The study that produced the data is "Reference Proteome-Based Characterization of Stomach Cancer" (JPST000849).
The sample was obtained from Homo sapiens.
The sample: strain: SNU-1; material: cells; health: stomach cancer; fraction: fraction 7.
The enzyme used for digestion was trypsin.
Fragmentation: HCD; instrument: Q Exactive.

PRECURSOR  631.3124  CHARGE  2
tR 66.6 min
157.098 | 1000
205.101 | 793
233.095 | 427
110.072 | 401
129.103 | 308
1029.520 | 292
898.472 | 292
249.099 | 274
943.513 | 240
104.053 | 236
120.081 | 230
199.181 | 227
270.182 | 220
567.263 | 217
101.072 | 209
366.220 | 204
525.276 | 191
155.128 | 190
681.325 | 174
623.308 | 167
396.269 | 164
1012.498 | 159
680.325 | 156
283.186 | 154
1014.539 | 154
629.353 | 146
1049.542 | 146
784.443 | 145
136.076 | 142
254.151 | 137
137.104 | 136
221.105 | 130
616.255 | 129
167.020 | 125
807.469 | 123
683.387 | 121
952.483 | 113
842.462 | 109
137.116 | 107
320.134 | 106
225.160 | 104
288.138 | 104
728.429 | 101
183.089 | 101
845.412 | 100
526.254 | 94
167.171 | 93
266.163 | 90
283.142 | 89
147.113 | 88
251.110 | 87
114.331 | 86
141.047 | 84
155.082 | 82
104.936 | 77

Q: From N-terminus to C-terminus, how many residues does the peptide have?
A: 10 residues in total.

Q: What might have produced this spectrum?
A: TMMNTWTLQK(+8) (very strong, 99%)

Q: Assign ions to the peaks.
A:
a2 205.101
b2 233.095
y8 1029.520
y7 898.472
imm M 104.053
imm Q 101.072
y1 155.128
y3 396.269
y8-NH3 1012.498
y2 283.186
y6 784.443
y5 683.387
y1-H2O 137.116
y2-NH3 266.163

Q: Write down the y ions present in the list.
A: y1, y2, y3, y5, y6, y7 and y8.

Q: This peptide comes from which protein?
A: Endoplasmic reticulum aminopeptidase 1 (ERAP1, Q9NZ08), residues 519 to 528.

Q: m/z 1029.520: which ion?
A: mz=1029.520; ion=y8; description=the last 8 residues (MNTWTLQK), charge 1+

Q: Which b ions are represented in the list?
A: b2.